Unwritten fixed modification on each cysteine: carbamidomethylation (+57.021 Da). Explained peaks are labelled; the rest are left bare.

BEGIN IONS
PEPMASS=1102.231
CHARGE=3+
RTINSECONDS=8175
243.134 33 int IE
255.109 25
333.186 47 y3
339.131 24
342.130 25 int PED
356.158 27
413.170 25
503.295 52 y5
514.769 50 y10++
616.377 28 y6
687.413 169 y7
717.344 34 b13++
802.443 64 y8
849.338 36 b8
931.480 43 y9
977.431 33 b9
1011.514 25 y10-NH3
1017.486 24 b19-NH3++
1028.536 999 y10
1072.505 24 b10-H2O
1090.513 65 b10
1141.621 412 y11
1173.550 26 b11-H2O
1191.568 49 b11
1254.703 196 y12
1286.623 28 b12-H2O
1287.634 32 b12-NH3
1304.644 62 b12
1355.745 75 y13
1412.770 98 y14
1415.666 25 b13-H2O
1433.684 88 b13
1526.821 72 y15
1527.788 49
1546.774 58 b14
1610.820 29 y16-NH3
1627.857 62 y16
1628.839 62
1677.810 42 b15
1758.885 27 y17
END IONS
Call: VGSNDNFDKLTIEIMTNGTIIPEDALGLSAR (confident, 99%)
Protein match: DNA-directed RNA polymerase subunit alpha (rpoA, Q8DS36) | Taxon: Streptococcus mutans | Neutral mass: 3303.671 Da | Order not shown by the fragments: V1-D8, G27-L28, S29-R31

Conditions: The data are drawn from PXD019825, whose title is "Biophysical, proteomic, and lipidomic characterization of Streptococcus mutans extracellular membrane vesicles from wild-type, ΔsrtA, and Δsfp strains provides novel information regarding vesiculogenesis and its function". Biological source: Streptococcus mutans serotype C. Conditions of this sample: material: cytoplasmic membrane; medium: Terleckyj defined medium; genotype: sfp deletion. Peptides were generated by digestion with trypsin. Data acquired on Q Exactive HF.